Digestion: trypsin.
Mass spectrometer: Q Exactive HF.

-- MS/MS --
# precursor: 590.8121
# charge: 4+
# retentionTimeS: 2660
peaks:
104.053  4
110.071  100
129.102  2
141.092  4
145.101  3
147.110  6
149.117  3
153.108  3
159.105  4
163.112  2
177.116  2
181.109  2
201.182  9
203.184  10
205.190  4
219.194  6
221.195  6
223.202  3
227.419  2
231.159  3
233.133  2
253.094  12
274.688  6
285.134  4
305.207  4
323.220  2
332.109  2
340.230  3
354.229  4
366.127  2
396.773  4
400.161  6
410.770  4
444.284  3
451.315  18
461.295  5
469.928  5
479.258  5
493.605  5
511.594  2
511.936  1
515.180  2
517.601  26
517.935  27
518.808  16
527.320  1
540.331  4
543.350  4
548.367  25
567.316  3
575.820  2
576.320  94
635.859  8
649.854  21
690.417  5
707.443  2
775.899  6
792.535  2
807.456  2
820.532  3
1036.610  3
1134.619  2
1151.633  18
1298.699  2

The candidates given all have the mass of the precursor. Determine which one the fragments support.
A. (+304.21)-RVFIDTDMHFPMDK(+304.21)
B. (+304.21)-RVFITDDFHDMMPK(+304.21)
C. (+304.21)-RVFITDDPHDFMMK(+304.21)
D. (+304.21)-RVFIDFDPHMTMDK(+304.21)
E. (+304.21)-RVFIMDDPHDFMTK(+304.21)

(B)

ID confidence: very strong
What each peak is: 104.053: M immonium; 110.071: H immonium; 231.159: b1²⁺; 253.094: int(HD); 274.688: y2²⁺; 285.134: int(FH); 332.109: int(TDD); 354.229: b3²⁺; 400.161: int(DFH); 410.770: b4²⁺; 451.315: y1; 461.295: b5²⁺; 479.258: b9³⁺; 517.601: b10³⁺; 517.935: b10³⁺ isotope; 518.808: b6²⁺; 543.350: b2-NH3; 548.367: y2; 567.316: b7-H2O²⁺; 576.320: b7²⁺; 649.854: b8²⁺; 690.417: b3-NH3; 707.443: b3; 775.899: b10²⁺; 792.535: a4; 820.532: b4; 1036.610: b6; 1134.619: b7-NH3; 1151.633: b7; 1298.699: b8